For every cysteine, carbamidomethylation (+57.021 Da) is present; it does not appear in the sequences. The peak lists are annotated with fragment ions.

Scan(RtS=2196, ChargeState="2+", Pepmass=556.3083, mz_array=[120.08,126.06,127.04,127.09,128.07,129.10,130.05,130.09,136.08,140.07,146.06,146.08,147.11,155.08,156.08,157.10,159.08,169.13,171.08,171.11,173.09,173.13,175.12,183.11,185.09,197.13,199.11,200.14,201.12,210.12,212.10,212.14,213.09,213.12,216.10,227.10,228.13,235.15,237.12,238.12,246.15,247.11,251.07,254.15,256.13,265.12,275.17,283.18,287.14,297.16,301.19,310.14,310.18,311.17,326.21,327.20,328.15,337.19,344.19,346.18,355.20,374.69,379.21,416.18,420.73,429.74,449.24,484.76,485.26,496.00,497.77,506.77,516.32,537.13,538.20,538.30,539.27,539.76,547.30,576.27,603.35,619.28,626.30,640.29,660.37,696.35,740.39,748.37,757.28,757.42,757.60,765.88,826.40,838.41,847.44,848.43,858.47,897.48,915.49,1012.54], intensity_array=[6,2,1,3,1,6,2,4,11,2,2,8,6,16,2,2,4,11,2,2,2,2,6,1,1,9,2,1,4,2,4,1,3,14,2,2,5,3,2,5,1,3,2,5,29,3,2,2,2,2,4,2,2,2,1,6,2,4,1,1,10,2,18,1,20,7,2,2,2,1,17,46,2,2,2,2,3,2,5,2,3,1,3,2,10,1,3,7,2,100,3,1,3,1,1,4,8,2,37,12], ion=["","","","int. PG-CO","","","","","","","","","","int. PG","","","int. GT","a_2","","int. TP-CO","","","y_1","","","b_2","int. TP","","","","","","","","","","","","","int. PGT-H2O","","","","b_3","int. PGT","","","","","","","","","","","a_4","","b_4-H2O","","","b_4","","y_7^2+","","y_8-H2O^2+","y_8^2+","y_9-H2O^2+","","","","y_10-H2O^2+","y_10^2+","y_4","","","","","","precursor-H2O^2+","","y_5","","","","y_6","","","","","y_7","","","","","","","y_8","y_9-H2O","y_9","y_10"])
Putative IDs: {"VPGTPGSELVR": "99%"}
Modifications: none
Monoisotopic mass: 1110.6033 Da
Matched intensity: 67%
Species: Aspergillus oryzae

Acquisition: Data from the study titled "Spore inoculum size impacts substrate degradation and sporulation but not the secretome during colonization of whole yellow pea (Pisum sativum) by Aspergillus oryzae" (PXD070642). Species in the dataset: Lathyrus oleraceus and Aspergillus oryzae RIB40. Aqueous extracts of colonized peas; SDC lysis, TCEP/CAA reduction-alkylation, Lys-C/trypsin digestion, C18 cleanup; nanoLC C18 85 min gradient, Orbitrap Exploris 480 DDA HCD, technical triplicates. Digestion: trypsin. Instrument of acquisition: Orbitrap Exploris 480.